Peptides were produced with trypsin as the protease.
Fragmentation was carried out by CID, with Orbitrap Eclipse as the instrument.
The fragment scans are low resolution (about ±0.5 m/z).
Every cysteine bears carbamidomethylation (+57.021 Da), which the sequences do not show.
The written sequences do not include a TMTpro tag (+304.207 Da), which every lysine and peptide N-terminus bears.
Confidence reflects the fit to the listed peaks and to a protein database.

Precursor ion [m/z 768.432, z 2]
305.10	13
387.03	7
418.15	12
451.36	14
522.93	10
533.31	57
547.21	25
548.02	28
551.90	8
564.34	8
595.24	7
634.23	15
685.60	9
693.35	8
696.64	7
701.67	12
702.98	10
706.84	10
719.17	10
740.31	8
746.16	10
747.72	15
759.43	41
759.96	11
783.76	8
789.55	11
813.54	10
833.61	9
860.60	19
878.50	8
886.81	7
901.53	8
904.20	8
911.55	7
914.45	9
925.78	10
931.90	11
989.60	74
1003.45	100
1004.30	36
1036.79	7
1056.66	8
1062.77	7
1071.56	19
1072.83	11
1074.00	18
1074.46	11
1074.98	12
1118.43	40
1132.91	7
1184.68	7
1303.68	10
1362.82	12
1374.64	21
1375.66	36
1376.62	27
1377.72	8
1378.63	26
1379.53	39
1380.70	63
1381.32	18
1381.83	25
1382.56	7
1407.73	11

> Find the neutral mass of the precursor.
The m/z less the proton mass (1.00728), all multiplied by 2, is 1534.849 Da.

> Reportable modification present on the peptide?
None to report.

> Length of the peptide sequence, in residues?
9 residues.

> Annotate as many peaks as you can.
y7 1003.45, b6 989.60, b2 533.31, parent-H2O^2 759.43, y8 1118.43, y7 isotope 1004.30, y3 547.21, b5 860.60, b3 634.23, b1 418.15, y5 789.55

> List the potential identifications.
LDTLLEWWR [98%]

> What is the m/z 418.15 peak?
Peak at m/z 418.15, assigned b1: the first residue (L), charge 1+.